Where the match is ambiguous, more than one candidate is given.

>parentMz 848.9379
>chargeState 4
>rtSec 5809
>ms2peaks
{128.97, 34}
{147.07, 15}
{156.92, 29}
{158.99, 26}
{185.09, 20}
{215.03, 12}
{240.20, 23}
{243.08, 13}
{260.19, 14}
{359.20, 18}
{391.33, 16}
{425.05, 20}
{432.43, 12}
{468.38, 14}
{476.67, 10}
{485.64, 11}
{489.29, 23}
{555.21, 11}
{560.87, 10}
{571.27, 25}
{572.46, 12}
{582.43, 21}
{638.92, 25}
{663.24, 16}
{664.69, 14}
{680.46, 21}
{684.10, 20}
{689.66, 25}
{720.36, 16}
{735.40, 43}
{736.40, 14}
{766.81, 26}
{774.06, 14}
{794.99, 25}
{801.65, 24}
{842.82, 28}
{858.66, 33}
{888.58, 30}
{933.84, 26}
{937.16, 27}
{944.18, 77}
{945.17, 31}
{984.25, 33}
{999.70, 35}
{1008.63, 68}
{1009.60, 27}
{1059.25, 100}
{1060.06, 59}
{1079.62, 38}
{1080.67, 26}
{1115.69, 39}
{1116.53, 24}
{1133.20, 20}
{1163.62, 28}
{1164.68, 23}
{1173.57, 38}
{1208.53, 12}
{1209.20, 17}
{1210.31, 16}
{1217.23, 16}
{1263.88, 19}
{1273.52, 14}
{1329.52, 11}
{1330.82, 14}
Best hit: KEPPPSVLEADLTEGDLANSHLPSEVLYMLK (very high, 99%)
Modifications: none | Formula: C151H242N36O50S | Monoisotopic mass: 3391.7221 Da | Precursor error: +0.1 ppm | Intensity explained: 48% | Cleavages seen: 13 of 30 | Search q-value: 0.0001 | Protein match: Patatin-like phospholipase domain-containing protein 6 (Pnpla6, Q3TRM4) | Residues: 145-175 | Observed mass: 3391.722 Da | Order taken from the database: K1-V7, G15-L17, A18-L22, P23-Y28
What each peak is: 147.07 (y1); 240.20 (b2-H2O); 260.19 (y2); 391.33 (y3); 425.05 (b8++); 489.29 (b9++); 582.43 (b11++); 638.92 (b12++); 689.66 (b13++); 735.40 (b7); 736.40 (b7 isotope); 801.65 (y14++); 944.18 (y17++); 999.70 (y18-H2O++); 1008.63 (y18++); 1059.25 (y19++); 1079.62 (y9); 1080.67 (y9 isotope); 1115.69 (y20++); 1163.62 (b11); 1164.68 (b11 isotope); 1173.57 (y21++); 1208.53 (y22++); 1273.52 (y23++); 1329.52 (y11 or y24++)

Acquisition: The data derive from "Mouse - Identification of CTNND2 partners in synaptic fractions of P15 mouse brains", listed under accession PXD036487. Organism(s): Mus musculus. Recorded for this sample: strain: Swiss; material: brain synaptic membrane fraction; time: postnatal day 15. Peptides were generated by digestion with trypsin. Instrument used: Orbitrap Fusion. Fragmentation used: HCD. The fragment scans are low resolution (about ±0.5 m/z).